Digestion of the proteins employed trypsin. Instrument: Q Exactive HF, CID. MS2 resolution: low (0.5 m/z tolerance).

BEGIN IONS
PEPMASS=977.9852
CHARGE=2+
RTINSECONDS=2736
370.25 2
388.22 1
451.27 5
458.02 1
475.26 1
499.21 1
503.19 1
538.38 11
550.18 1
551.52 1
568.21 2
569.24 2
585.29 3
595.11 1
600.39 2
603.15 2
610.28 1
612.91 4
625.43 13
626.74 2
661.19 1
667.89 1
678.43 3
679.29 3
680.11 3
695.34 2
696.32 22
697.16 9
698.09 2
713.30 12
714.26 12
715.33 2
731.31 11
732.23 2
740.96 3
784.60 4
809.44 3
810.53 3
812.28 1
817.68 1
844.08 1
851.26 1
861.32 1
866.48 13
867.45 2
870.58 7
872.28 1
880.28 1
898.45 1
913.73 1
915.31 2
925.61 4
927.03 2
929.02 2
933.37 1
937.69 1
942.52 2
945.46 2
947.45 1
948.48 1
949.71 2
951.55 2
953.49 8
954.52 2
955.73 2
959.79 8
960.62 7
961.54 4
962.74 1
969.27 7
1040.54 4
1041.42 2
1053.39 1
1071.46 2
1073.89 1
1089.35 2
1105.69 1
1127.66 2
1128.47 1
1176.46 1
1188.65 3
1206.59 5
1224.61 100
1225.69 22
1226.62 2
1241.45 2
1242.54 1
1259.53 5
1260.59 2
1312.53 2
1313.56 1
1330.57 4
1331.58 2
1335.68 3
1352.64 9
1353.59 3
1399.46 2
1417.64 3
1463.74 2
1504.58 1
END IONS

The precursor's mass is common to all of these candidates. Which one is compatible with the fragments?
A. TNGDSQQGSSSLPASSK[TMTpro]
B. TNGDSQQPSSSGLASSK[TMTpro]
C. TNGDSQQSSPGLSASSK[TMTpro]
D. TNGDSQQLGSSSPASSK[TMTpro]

Choice B (TNGDSQQPSSSGLASSK[TMTpro]).

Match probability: 99%
Marked peaks: y1 451.27 | y2 538.38 | b6-H2O 585.29 | y10²⁺ 612.91 | y3 625.43 | y4-H2O 678.43 | y4 696.32 | y4 isotope 697.16 | b7-H2O 713.30 | b7 731.31 | b7 isotope 732.23 | y12²⁺ 740.96 | y13²⁺ 784.60 | y5 809.44 | y6 866.48 | y6 isotope 867.45 | y15²⁺ 870.58 | y7 953.49 | y7 isotope 954.52 | y8 1040.54 | y8 isotope 1041.42 | y9 1127.66 | y10-H2O 1206.59 | y10 1224.61 | y10 isotope 1225.69 | b13 1259.53 | b13 isotope 1260.59 | b14-H2O 1312.53 | b14 1330.57 | b14 isotope 1331.58 | y11-NH3 1335.68 | y11 1352.64 | y11 isotope 1353.59 | b15 1417.64